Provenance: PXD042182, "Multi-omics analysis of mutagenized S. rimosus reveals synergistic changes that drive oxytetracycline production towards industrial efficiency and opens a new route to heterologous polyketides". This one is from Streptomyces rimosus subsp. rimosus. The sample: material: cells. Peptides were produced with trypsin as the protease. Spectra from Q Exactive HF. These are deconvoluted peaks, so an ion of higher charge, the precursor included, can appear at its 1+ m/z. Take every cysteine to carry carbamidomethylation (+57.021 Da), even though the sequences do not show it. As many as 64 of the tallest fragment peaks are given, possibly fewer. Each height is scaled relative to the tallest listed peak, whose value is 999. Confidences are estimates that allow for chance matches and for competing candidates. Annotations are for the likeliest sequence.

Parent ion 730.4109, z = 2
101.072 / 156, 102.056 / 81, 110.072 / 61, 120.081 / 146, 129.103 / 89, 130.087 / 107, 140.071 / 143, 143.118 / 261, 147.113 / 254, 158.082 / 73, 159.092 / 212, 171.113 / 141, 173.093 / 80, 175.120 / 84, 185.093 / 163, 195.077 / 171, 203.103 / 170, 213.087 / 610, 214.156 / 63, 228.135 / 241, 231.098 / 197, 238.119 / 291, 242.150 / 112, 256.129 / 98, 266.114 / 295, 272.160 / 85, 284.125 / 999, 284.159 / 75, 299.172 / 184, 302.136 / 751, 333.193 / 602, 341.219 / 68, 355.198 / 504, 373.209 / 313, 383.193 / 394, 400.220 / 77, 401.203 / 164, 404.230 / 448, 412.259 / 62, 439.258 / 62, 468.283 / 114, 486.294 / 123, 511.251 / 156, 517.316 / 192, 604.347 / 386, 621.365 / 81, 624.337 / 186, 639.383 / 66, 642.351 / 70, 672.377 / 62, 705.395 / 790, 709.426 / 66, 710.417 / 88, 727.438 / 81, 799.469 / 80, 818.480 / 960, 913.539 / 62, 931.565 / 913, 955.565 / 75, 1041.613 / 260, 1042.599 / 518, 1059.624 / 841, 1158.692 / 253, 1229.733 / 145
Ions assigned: 284.125 b3-H2O, 818.480 y7, 931.565 y8, 1059.624 y9, 705.395 y6, 302.136 b3, 213.087 b2-H2O, 333.193 y2, 1042.599 y9-NH3, 404.230 y3, 383.193 b4-H2O, 604.347 y5, 373.209 a4, 143.118 int(AV-CO), 1041.613 y9-H2O, 147.113 y1, 1158.692 y10, 228.135 int(VQ), 159.092 imm W, 231.098 b2, 517.316 y4, 624.337 b6-H2O, 299.172 int(AVQ), 203.103 a2, 401.203 b4, 511.251 b5-H2O, 101.072 imm Q, 1229.733 y11, 171.113 int(AV), 242.150 int(QL), 130.087 y1-NH3, 129.103 y1-H2O, 272.160 int(TAV), 102.056 a1, 173.093 int(TA), 400.220 int(TAVQ), 642.351 b6, 341.219 int(VQL), 214.156 int(QL-CO), 412.259 int(AVQL)
Top candidate: ETAVQLLTSLAWK
P(correct): 0.99
Close rivals: none close
PTMs: none
Elemental formula: C67H110N16O20
Error: -0.7 ppm
Bond coverage: 11 of 12
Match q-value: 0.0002